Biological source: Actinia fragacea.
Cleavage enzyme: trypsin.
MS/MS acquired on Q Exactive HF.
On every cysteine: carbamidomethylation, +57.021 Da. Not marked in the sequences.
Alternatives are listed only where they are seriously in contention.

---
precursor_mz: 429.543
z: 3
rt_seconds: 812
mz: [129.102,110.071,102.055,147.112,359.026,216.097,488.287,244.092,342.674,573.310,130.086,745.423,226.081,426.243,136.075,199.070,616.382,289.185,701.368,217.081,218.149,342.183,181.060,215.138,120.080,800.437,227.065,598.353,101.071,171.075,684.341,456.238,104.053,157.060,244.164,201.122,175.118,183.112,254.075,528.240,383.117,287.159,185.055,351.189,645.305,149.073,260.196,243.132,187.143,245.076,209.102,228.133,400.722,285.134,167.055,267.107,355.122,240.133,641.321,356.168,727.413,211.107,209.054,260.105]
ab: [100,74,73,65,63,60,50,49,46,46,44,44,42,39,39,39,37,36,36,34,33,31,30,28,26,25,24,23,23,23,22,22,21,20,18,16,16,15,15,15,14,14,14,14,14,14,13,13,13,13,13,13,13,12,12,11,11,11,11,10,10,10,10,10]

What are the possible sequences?
NENEVQFHAAK
Confidence: near certain, 99%

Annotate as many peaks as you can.
y1-H2O 129.10 | immonium H 110.07 | immonium E 102.06 | y1 147.11 | a2 216.10 | b2 244.09 | y6-NH3^2 342.67 | y5 573.31 | y1-NH3 130.09 | b2-H2O 226.08 | y4 426.24 | y3 289.19 | y6 701.37 | y2 218.15 | immonium F 120.08 | y7 800.44 | b2-NH3 227.07 | immonium Q 101.07 | y6-NH3 684.34 | y8-H2O^2 456.24 | y2-NH3 201.12 | y5^2 287.16 | y6^2 351.19 | int. HA 209.10 | int. VQ 228.13 | y7^2 400.72 | int. FH 285.13 | int. FHA 356.17

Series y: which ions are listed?
y1, y2, y3, y4, y5, y6 and y7.

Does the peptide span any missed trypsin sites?
No.